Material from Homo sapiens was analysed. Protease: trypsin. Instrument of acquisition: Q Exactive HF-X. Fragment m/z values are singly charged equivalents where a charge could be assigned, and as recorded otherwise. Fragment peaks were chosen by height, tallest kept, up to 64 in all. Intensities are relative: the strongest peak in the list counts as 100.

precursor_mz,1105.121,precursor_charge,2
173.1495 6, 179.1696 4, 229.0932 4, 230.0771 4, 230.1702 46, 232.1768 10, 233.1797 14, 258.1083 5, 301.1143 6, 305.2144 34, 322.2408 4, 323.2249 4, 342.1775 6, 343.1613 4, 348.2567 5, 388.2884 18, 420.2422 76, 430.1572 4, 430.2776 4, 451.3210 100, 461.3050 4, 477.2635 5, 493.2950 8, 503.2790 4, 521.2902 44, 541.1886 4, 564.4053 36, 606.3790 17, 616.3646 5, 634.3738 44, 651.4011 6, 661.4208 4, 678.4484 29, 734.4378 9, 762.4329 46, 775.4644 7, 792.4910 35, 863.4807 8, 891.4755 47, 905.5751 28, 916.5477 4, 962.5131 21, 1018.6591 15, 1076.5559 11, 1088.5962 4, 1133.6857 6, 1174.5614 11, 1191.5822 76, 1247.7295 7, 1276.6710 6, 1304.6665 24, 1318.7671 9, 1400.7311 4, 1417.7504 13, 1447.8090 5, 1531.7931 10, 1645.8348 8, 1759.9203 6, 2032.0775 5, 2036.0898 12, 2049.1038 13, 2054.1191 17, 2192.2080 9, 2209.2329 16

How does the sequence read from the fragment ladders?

At charge 2+, a precursor m/z of 1105.121 gives a neutral mass of 2208.227 Da.

y fragments, read from the C-terminus, starting with one water and one proton (19.018):
y1 451.3210: +432.3032 = K(+304.21)
y2 564.4053: +113.0843 = L/I
y3 678.4484: +114.0431 = N
y4 792.4910: +114.0426 = N
y5 905.5751: +113.0841 = L/I
y6 1018.6591: +113.0840 = L/I
y7 1133.6857: +115.0266 = D
y8 1247.7295: +114.0438 = N
y9 1318.7671: +71.0376 = A
y10 1447.8090: +129.0419 = E
Beyond the last y ion, up to the whole peptide (MH+): 761.43 = an unread stretch

b ladder (N-terminus first), start = proton (1.007):
b1 420.2422: +419.2349 = D with the terminal +304.21
b2 521.2902: +101.0480 = T
b3 634.3738: +113.0836 = L/I
b4 762.4329: +128.0591 = Q
b5 891.4755: +129.0426 = E
b6 962.5131: +71.0376 = A
b7 1076.5559: +114.0428 = N
b8 1191.5822: +115.0263 = D
b9 1304.6665: +113.0843 = L/I
b10 1417.7504: +113.0839 = L/I
b11 1531.7931: +114.0427 = N
b12 1645.8348: +114.0417 = N
From the final b ion to the whole peptide (MH+ minus water): 545.39 = a gap (could be K(+304.21) + L/I, in either order)

Assigned peptide [TMTpro]-DTLQEANDILNNLK[TMTpro], theoretical mass 2208.225 Da. The masses do not tell L from I, so that choice is not read from the ladders.

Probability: 0.99
Marked peaks: y1 = 451.3210, y2 = 564.4053, y3 = 678.4484, y4 = 792.4910, y5 = 905.5751, y6 = 1018.6591, y7 = 1133.6857, y8 = 1247.7295, y9 = 1318.7671, y10 = 1447.8090, b1 = 420.2422, b2 = 521.2902, b3 = 634.3738, b4 = 762.4329, b5 = 891.4755, b6 = 962.5131, b7 = 1076.5559, b8 = 1191.5822, b9 = 1304.6665, b10 = 1417.7504, b11 = 1531.7931, b12 = 1645.8348, y3-NH3 = 661.4208, y4-NH3 = 775.4644, b2-H2O = 503.2790, b3-H2O = 616.3646, b8-NH3 = 1174.5614, b10-NH3 = 1400.7311, a2 = 493.2950, a3 = 606.3790, a4 = 734.4378, a5 = 863.4807, a9 = 1276.6710, precursor = 2209.2329, int. NN = 229.0932, int. ND = 230.0771, int. QE = 258.1083, int. AND = 301.1143, int. LNN = 342.1775, int. NDI = 343.1613, int. EAND = 430.1572, tag ion = 305.2144